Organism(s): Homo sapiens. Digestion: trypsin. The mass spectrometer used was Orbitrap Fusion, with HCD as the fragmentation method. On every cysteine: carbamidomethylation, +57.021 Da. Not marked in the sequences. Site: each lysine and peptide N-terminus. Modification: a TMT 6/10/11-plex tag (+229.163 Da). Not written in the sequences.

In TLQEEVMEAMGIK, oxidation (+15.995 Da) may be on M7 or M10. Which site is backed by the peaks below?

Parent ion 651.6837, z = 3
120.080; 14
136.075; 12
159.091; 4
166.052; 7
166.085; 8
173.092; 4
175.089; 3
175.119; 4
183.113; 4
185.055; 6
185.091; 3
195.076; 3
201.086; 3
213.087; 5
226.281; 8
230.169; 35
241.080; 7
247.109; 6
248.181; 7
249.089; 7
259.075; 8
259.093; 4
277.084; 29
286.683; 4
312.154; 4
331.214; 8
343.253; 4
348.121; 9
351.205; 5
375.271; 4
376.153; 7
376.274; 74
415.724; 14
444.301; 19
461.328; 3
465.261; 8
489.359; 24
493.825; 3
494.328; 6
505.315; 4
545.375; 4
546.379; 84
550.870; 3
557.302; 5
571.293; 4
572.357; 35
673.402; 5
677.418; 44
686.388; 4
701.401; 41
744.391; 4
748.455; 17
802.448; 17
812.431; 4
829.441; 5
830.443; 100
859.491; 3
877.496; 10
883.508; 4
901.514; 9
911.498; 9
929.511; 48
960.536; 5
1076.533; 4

The site is M7, that is, TLQEEVM[Oxidation]EAMGIK. A fit to y4+ at 677.418, y5+ at 748.455 and y6+ at 877.496 is obtained with M7 and not with M10.

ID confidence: firm
Fragment matches:
173.092	int. EA-CO
201.086	int. EA
230.169	cleaved tag
241.080	int. EE-H2O
247.109	int. VM[Oxidation]
249.089	int. M[Oxidation]E-CO
259.075	int. M[Oxidation]E-H2O
259.093	int. EE
277.084	int. M[Oxidation]E
331.214	b1+
348.121	int. M[Oxidation]EA
376.153	int. EVM[Oxidation]
376.274	y1+
444.301	b2+
489.359	y2+
546.379	y3+
572.357	b3+
673.402	a4+
677.418	y4+
701.401	b4+
748.455	y5+
802.448	a5+
812.431	b5-H2O+
830.443	b5+
859.491	y6-H2O+
877.496	y6+
901.514	a6+
911.498	b6-H2O+
929.511	b6+
960.536	y7-CH4SO+